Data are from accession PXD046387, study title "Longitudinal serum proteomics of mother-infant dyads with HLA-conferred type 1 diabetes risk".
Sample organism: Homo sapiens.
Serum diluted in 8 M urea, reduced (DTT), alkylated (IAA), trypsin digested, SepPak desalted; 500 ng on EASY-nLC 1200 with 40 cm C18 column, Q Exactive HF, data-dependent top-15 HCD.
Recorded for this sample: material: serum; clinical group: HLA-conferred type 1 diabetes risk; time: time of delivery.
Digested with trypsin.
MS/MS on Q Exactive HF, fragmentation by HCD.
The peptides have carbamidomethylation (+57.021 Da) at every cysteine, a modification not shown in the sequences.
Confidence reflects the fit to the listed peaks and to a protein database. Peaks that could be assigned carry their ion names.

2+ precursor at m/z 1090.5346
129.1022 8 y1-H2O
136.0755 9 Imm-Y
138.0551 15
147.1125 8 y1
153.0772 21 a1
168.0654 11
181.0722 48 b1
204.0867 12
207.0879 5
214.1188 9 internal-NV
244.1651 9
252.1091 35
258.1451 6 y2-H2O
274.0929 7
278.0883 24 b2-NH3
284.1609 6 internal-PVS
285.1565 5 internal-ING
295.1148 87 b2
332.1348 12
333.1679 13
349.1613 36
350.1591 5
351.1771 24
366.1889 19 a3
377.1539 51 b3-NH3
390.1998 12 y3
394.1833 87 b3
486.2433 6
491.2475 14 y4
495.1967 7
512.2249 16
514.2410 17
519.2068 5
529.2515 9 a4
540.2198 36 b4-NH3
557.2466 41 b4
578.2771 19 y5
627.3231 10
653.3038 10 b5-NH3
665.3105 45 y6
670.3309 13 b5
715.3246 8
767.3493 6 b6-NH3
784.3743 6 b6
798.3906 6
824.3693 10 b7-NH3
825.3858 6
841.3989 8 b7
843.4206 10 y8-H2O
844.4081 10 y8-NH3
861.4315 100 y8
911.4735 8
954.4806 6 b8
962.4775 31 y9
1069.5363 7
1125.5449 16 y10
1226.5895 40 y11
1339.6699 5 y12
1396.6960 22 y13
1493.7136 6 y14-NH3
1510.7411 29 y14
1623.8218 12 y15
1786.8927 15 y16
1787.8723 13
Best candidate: [Carbamyl]-HNVYINGITYTPVSSTNEK [probable]
Elemental formula: C95H146N26O33
Calculated mass: 2179.0546 Da
Mass error: +0.0 ppm
From protein: Alpha-2-macroglobulin (A2M, P01023)
Location: 646-664
Organism: Homo sapiens
Order taken from the database: P12-V13, N17-E18